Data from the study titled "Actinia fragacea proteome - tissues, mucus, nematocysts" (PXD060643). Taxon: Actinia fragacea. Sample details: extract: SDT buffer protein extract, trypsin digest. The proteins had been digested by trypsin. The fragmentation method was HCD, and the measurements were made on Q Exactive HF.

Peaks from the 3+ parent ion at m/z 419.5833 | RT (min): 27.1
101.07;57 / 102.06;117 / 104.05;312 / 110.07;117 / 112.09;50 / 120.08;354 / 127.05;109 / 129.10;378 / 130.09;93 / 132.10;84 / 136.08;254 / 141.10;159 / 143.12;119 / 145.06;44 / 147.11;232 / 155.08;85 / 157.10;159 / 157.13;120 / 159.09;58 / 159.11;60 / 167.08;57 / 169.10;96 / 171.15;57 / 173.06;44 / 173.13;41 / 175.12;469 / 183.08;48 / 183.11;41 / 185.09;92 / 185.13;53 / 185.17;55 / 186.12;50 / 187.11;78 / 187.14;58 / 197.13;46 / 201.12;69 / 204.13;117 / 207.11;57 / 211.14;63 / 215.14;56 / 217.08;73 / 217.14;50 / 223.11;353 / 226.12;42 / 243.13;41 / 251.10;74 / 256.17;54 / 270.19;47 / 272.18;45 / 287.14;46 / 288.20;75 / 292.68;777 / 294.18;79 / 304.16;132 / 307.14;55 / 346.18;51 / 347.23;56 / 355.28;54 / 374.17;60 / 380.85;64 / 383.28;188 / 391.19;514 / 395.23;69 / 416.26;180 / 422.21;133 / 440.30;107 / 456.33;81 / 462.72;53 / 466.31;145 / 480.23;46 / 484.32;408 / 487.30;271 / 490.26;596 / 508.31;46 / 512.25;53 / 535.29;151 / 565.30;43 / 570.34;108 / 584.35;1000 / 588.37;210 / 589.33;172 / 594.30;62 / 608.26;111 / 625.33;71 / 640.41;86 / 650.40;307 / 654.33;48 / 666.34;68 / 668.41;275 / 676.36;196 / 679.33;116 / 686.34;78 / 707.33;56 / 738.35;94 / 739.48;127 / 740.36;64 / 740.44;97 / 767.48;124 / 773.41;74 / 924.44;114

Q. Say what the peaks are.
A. [(175.12, "y1 +R"), (304.16, "y2 +E"), (391.19, "y3 +S"), (490.26, "y4 +V"), (589.33, "y5 +V"), (676.36, "y6 +S"), (773.41, "y7 +P"), (270.19, "b2 +RL"), (383.28, "b3 +I"), (484.32, "b4 +T"), (668.41, "b6 +PS"), (767.48, "b7 +V"), (287.14, "y2-NH3"), (374.17, "y3-NH3"), (466.31, "b4-H2O"), (650.40, "b6-H2O"), (355.28, "a3"), (456.33, "a4"), (640.41, "a6"), (739.48, "a7"), (102.06, "imm E"), (112.09, "imm R-NH3")]

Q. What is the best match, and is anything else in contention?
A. RLITPSVVSER [99%]

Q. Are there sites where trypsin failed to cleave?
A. The sequence shows 1: after R1.